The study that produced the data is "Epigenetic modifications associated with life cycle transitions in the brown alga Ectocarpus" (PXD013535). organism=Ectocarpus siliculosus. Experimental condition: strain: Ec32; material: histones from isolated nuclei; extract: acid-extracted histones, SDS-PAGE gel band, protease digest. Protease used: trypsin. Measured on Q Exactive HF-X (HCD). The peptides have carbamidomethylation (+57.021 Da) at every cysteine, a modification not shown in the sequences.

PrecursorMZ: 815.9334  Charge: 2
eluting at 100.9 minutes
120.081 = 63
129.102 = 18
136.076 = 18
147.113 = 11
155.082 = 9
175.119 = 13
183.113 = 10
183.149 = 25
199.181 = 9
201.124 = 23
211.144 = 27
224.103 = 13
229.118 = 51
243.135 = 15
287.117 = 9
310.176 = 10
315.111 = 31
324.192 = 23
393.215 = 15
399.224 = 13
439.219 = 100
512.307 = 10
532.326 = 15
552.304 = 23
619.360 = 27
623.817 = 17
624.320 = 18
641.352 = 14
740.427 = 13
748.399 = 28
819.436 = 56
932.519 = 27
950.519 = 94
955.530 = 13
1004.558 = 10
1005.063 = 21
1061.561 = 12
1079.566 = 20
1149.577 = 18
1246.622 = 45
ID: [-17.0265]-QVLDLEPSTLIEYK, very high
PTMs: cyclisation to pyroglutamate on the N-terminus
Formula: C75H119N15O25
Precursor error: +1.3 ppm
Backbone bonds with an ion: 7 of 13
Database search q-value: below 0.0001
Protein: Eukaryotic translation initiation factor 4E like2 (EIF4E-like2, D7FIH1)
Taxon: Ectocarpus siliculosus
Order taken from the database: Q1-L3, P7-L10, I11-E12
Identified fragments: y1-H2O (129.10), Y immonium (136.08), y1 (147.11), a2 (183.11), y2 (310.18), b3 (324.19), int. PSTL (399.22), b4 (439.22), int. PSTLI (512.31), b5 (552.30), int. PSTLIE (641.35), y8 (950.52), b10 (1079.57)
Apparently also in the isolation window: YSSGGMVVSALFPGCIAESPLFR, charge 3, m/z 815.74; its peaks: y1 (175.12), y4 (532.33), y5 (619.36), y6 (748.40), y7 (819.44), y8 (932.52), y10 (1149.58), y11 (1246.62)